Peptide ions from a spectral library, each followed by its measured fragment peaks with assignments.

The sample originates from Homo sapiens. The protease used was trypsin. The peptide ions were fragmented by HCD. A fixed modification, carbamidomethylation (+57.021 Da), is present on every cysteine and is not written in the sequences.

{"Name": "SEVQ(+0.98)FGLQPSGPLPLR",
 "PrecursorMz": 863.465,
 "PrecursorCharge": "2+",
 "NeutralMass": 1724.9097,
 "ms2": [[175.119, 23, "y1"], [189.087, 39, "a2"], [197.992, 15], [211.109, 14, "int(EV-18)"], [217.082, 196, "b2"], [228.134, 26], [229.118, 24, "int(EV)"], [316.151, 85, "b3"], [318.182, 16, "int(FGL)"], [385.255, 116, "y3"], [401.219, 19], [417.205, 20], [445.193, 78, "b4"], [457.172, 22], [497.991, 22], [591.279, 31], [652.419, 43, "y6"], [716.359, 25], [739.447, 27, "y7"], [744.850, 39], [767.851, 98], [770.779, 22], [819.487, 25], [822.897, 27], [823.394, 38], [831.904, 158], [836.498, 999, "y8"], [836.657, 34], [947.534, 82, "y9-17"], [964.561, 267, "y9"], [1077.641, 41, "y10"], [1129.296, 26], [1134.657, 329, "y11"], [1135.676, 183], [1281.723, 163, "y12"], [1410.768, 31, "y13"], [1747.987, 30]]}
Assignment confidence: 0.98

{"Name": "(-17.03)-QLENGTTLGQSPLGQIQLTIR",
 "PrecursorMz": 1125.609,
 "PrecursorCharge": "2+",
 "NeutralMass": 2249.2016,
 "ms2": [[156.270, 57], [157.369, 39], [175.118, 93, "y1"], [200.677, 44], [220.453, 75], [230.988, 43], [268.486, 62], [288.202, 84, "y2"], [362.697, 49], [389.250, 290, "y3"], [427.139, 69], [437.392, 54], [502.334, 217, "y4"], [525.228, 352, "b5"], [565.200, 506], [591.242, 59], [608.271, 220, "b6-18"], [623.692, 57], [626.280, 123, "b6"], [630.398, 208, "y5"], [631.390, 66], [674.283, 93], [691.301, 547], [709.321, 415, "b7-18"], [743.477, 210, "y6"], [822.398, 301, "b8-18"], [928.562, 291, "y8"], [929.547, 117], [1028.475, 76], [1123.357, 98], [1138.691, 898, "y10"], [1225.729, 682, "y11"], [1353.767, 110, "y12"], [1410.809, 999, "y13"], [1523.914, 239, "y14"], [1563.071, 99], [1622.879, 125], [1625.938, 103], [1874.714, 83]]}
Assignment confidence: 0.99